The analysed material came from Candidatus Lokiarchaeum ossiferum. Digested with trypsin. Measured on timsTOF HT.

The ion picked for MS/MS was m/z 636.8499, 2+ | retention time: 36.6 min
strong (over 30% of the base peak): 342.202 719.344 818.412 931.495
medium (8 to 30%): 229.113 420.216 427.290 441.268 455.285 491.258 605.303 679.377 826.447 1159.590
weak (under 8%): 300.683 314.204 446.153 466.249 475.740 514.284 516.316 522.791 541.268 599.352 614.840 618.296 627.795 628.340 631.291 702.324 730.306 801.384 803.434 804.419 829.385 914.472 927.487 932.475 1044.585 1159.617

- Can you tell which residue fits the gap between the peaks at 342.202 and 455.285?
  gap=113.083; residue=leucine or isoleucine (L/I); residue mass=113.084

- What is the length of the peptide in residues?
  Length: 12 residues.

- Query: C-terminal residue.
  Arginine, R.

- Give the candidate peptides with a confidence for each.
  - IDILVNNAGTSR (99%)

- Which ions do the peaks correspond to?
  y8: 818.412
y7: 719.344
y9: 931.495
b3: 342.202
int(DILV): 441.268
y6: 605.303
y5: 491.258
y4: 420.216
b4: 455.285
a4: 427.290
y10: 1044.585
y10²⁺: 522.791
y9²⁺: 466.249
y8-NH3: 801.384
y11: 1159.617
y10-NH3²⁺: 514.284
y9-NH3: 914.472
y7-NH3: 702.324
a3: 314.204
p-NH3²⁺: 628.340

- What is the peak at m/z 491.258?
  m/z 491.258 is identified as y5, representing the last 5 residues (AGTSR), charge 1+.

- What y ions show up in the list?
  y4, y5, y6, y7, y8, y9, y10 and y11.

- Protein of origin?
  L-rhamnose 1-dehydrogenase (NADP(+)) (NEF87_001312, A0ABY6HQ62), residues 104 to 115.